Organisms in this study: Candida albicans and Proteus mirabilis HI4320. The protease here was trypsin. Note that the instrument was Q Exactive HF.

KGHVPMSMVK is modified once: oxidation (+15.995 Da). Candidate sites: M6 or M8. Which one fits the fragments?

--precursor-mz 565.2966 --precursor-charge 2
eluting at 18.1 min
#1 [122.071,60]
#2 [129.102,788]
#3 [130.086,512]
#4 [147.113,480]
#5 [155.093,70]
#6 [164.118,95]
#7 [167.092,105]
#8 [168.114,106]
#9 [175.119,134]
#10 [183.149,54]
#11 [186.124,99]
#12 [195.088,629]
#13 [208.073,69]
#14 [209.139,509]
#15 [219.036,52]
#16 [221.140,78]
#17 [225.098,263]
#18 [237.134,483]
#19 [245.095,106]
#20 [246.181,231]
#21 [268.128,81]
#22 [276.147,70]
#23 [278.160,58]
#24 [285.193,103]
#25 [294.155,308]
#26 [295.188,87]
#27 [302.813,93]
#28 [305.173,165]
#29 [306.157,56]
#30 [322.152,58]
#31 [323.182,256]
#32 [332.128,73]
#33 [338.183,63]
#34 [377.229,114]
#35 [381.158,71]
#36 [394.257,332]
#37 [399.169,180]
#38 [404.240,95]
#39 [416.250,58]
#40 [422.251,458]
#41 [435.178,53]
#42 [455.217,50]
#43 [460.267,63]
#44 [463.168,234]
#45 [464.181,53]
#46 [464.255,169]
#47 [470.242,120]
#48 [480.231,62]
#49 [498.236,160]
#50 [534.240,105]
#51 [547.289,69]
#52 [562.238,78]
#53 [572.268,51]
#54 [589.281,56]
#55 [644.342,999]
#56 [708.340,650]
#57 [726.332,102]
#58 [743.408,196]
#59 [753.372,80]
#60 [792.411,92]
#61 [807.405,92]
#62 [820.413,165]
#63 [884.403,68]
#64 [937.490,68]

M6 carries the modification: KGHVPM[Oxidation]SMVK. On the basis of y4+ at 464.255 and b7+ at 753.372, the site that fits is M6, not M8.

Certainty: secure, 98%
Assigned peaks: 147.113 y1+ | 246.181 y2+ | 464.255 y4+ | 708.340 y6+ | 807.405 y7+ | 186.124 b2+ | 323.182 b3+ | 422.251 b4+ | 753.372 b7+ | 884.403 b8+ | 129.102 y1-H2O+ | 130.086 y1-NH3+ | 547.289 y5-CH4SO+ | 644.342 y6-CH4SO+ | 743.408 y7-CH4SO+ | 937.490 y9-CH4SO+ | 168.114 b2-H2O+ | 305.173 b3-H2O+ | 306.157 b3-NH3+ | 404.240 b4-H2O+ | 820.413 b8-CH4SO+ | 295.188 a3+ | 394.257 a4+ | 294.155 int. GHV | 332.128 int. PM[Oxidation]S | 463.168 int. PM[Oxidation]SM | 562.238 int. PM[Oxidation]SMV